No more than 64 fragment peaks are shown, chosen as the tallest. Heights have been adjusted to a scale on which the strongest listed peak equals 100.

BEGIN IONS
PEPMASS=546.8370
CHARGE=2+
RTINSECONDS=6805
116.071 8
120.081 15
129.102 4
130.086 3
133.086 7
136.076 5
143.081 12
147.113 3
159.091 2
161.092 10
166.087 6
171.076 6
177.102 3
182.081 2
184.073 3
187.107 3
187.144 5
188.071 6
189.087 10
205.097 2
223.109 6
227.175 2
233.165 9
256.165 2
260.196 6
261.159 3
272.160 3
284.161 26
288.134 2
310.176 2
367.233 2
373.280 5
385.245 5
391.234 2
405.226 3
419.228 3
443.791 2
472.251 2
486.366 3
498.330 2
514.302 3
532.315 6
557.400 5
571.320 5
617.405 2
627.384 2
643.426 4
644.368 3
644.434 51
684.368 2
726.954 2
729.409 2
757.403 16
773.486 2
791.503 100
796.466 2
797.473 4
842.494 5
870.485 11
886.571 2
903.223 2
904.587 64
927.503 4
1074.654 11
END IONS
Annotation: {"y1": 147.113, "y2": 260.196, "y3": 373.280, "y4": 486.366, "y5": 557.400, "y6": 644.434, "y7": 791.503, "y8": 904.587, "b2": 189.087, "y1-H2O": 129.102, "y1-NH3": 130.086, "y7-H2O": 773.486, "y8-H2O": 886.571, "y8-H2O^2+": 443.791, "b2-H2O": 171.076, "b3-H2O": 284.161, "a2": 161.092, "int LL": 227.175, "int LF-CO": 233.165, "int LF": 261.159, "int SAL": 272.160, "int SALL": 385.245, "int LFSA": 419.228, "immonium F": 120.081}
Ranking:
* STLFSALLIK (prob. 99%)
Modified residues: none
Formula: C52H89N11O14
Calculated mass: 1091.6590 Da
Error: +0.4 ppm
Explained intensity: 67%
Bond coverage: 8 of 9
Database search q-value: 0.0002
Source protein: X-ray repair cross-complementing protein 6 (XRCC6, P12956)
Species: Homo sapiens
Measured neutral mass: 1091.659 Da

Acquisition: Sampled organism(s): Homo sapiens. No protease step here; the peptides were measured undigested. Data acquired on Orbitrap Ascend.